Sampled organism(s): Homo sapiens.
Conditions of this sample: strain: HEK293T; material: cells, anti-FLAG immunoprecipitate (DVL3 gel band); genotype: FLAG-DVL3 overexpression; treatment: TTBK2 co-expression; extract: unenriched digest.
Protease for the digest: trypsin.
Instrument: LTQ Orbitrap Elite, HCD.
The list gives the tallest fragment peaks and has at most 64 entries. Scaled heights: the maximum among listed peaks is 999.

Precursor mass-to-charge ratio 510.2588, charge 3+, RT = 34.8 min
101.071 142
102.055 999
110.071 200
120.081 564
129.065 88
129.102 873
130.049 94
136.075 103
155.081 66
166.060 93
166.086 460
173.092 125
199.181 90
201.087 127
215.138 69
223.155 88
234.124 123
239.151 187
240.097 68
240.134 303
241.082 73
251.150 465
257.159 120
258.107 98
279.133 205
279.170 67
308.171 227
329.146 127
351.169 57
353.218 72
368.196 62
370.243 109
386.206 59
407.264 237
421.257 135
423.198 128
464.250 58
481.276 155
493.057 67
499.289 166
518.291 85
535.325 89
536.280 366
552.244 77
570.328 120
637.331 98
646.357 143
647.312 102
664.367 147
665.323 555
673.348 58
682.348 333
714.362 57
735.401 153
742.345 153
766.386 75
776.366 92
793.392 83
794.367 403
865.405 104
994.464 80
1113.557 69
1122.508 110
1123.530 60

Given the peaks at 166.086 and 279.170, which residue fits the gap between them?
Measured gap 113.084 versus residue mass 113.084: a match to leucine or isoleucine (L/I).

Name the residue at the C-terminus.
Phenylalanine, i.e. F.

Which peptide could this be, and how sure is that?
LHGLDEEAEQKLF (99%)

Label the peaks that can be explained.
166.086,y1
279.170,y2
407.264,y3
535.325,y4
664.367,y5
735.401,y6
251.150,b2
308.171,b3
421.257,b4
536.280,b5
665.323,b6
794.367,b7
865.405,b8
1122.508,b10
682.348,b12++
518.291,y4-NH3
646.357,y5-H2O
647.312,b6-H2O
776.366,b7-H2O
673.348,b12-H2O++
223.155,a2
637.331,a6
173.092,int(EA-CO)
201.087,int(EA)
240.097,int(EQ-H2O)
257.159,int(QK)
258.107,int(EQ)
329.146,int(AEQ)
368.196,int(EQK-H2O)
370.243,int(QKL)
386.206,int(EQK)
423.198,int(HGLD)
499.289,int(EQKL)
101.071,immonium Q
102.055,immonium E
110.071,immonium H
120.081,immonium F

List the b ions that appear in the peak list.
b2, b3, b4, b5, b6, b7, b8, b10 and b12.